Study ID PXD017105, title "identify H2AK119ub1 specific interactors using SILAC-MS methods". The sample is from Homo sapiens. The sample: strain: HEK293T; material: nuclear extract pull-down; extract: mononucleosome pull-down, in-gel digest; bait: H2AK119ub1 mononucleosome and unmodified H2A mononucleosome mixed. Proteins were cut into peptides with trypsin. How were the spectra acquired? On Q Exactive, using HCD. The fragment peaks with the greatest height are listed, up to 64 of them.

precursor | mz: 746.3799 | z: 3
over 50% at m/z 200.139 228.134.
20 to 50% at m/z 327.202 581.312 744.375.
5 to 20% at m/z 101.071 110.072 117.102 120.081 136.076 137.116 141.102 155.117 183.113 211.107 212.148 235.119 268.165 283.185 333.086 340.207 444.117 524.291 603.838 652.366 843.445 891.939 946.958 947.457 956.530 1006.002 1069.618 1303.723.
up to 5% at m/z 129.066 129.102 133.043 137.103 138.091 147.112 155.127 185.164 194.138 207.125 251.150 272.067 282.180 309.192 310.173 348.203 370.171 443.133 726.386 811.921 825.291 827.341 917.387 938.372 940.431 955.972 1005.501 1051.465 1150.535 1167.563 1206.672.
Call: NLVQC[Carbamidomethyl]GDFPHLLVYGPSGAGK[Label:13C(6)15N(2)]
Conf.: very strong, 99%
Other possibilities: none
Modifications: carbamidomethylation on C5 and a heavy SILAC label on K21 | Elemental formula: C94[13C]6H153N25[15N]2O29S | Monoisotopic mass: 2236.1190 Da | Backbone bonds with an ion: 16 of 20 | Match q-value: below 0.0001 | Protein: Replication factor C subunit 3 (RFC3, P40938) | Position in protein: 28-48 | Species: Homo sapiens
Fragment matches: 155.127 is y1 | 212.148 is y2 | 283.185 is y3 | 340.207 is y4 | 524.291 is y6 | 581.312 is y7 | 744.375 is y8 | 843.445 is y9 | 956.530 is y10 | 1069.618 is y11 | 1206.672 is y12 | 603.838 is y12++ | 1303.723 is y13 | 652.366 is y13++ | 811.921 is y16++ | 891.939 is y17++ | 955.972 is y18++ | 1005.501 is y19++ | 228.134 is b2 | 327.202 is b3 | 137.116 is y1-H2O | 194.138 is y2-H2O | 946.958 is y18-H2O++ | 947.457 is y18-NH3++ | 211.107 is b2-NH3 | 309.192 is b3-H2O | 310.173 is b3-NH3 | 917.387 is b8-NH3 | 200.139 is a2 | 129.066 is internal GA | 207.125 is internal PH-CO | 235.119 is internal PH | 251.150 is internal HL | 333.086 is internal C[Carbamidomethyl]GD | 348.203 is internal PHL | 370.171 is internal PSGAG | 101.071 is Q immonium | 110.072 is H immonium | 120.081 is F immonium | 133.043 is C(cam) immonium | 136.076 is Y immonium | 1006.002 is y19++ M+1